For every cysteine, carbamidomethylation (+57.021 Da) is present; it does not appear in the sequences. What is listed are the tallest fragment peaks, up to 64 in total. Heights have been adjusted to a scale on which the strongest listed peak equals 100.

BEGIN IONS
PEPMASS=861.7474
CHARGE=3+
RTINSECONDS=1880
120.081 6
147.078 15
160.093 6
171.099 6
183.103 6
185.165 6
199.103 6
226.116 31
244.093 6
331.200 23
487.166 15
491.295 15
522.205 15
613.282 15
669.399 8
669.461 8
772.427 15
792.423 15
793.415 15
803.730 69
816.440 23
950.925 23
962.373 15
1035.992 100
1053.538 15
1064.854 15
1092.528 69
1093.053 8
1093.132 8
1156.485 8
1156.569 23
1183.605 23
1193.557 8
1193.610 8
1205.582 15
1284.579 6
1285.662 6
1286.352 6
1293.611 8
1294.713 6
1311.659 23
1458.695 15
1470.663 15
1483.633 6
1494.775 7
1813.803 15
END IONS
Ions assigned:
y3 +PSK: 331.200
y7: 792.423
y9 +NF: 1053.538
y12 +FEE: 1458.695
y15 +PEE: 1813.803
y16^2 +S: 950.925
y18^2 +GL: 1035.992
y19^2 +L: 1092.528
y21^2 +GA: 1156.569
y22^3 +P: 803.730
y11-H2O: 1293.611
a2: 147.078
int(EN): 244.093
immonium F: 120.081
Ranked matches:
- SSPGALGLSPEEFEENFGFEKPSK [0.90]
Modified residues: none
Elemental formula: C116H171N27O40
Theoretical neutral mass: 2582.2177 Da
Precursor mass error: +1.0 ppm
Cleavages seen: 10 of 23
Order not shown by the fragments: G4-A5, G7-L8, P10-E12, F13-E15, N16-F17, G18-K21, P22-K24

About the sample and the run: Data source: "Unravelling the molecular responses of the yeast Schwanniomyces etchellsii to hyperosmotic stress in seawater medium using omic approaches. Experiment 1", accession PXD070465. Experimental condition: organism: Schwanniomyces etchellsii; strain: CECT 11406; material: yeast cells. Protein digestion was performed with trypsin. Data were collected on TripleTOF 6600+.